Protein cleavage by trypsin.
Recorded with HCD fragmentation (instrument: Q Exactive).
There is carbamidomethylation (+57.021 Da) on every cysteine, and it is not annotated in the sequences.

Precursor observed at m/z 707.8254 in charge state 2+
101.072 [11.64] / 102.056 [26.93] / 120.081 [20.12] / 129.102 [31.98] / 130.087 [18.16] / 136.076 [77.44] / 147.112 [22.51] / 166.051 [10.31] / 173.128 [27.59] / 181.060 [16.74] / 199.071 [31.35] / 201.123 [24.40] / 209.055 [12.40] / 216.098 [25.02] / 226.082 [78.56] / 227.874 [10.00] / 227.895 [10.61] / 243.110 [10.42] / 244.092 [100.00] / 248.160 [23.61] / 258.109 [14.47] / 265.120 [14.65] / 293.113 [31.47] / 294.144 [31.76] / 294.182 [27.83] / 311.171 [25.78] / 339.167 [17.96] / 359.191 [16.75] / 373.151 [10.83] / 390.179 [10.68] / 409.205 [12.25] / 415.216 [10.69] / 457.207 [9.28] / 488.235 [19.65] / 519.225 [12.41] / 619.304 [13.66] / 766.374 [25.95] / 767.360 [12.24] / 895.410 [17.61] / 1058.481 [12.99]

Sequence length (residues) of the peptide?
Number of residues: 11.

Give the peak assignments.
immonium Q at 101.07; a(1) at 102.06; immonium F at 120.08; y(1)-18 at 129.10; y(1)-17 at 130.09; immonium Y at 136.08; y(1) at 147.11; a(2) at 216.10; b(2)-18 at 226.08; NQ internal at 243.11; b(2) at 244.09; y(2) at 248.16; QE internal at 258.11; YE-28 internal at 265.12; YE internal at 293.11; b(3)-18 at 339.17; y(3)-18 at 359.19; FNQ internal at 390.18; y(4)-17 at 488.24; y(5) at 619.30; y(6) at 766.37; y(7) at 895.41; y(8) at 1058.48

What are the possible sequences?
  ENIYEFNQETK - 0.99

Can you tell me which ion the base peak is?
Identity of m/z 244.092: b(2) - the first 2 residues (EN), charge 1+.

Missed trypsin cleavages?
It has none.

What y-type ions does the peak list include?
y1, y2, y5, y6, y7 and y8.

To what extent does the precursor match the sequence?
Taking 707.8279 as the calculated m/z, the error equals -3.5 ppm.